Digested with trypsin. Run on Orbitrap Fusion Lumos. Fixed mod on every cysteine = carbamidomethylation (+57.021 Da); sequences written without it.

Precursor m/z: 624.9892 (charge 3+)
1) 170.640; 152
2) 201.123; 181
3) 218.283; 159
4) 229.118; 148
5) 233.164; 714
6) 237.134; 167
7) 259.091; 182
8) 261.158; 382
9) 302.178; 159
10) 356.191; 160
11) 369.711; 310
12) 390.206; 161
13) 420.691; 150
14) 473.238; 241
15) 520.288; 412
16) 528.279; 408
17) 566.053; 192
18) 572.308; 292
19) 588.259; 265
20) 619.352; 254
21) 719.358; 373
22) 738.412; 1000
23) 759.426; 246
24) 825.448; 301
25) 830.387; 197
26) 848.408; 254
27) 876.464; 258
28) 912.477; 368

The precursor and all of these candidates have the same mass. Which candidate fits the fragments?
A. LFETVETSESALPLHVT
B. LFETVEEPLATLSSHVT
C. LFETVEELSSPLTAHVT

C, which is LFETVEELSSPLTAHVT.

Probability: 0.99
Marked peaks: 356.191 = y3 | 528.279 = y5 | 738.412 = y7 | 369.711 = y7^2 | 825.448 = y8 | 912.477 = y9 | 261.158 = b2 | 390.206 = b3 | 719.358 = b6 | 848.408 = b7 | 201.123 = y2-H2O | 473.238 = b4-H2O | 572.308 = b5-H2O | 830.387 = b7-H2O | 233.164 = a2 | 229.118 = int. VE | 237.134 = int. HV | 259.091 = int. EE | 520.288 = int. PLTAH | 619.352 = int. PLTAHV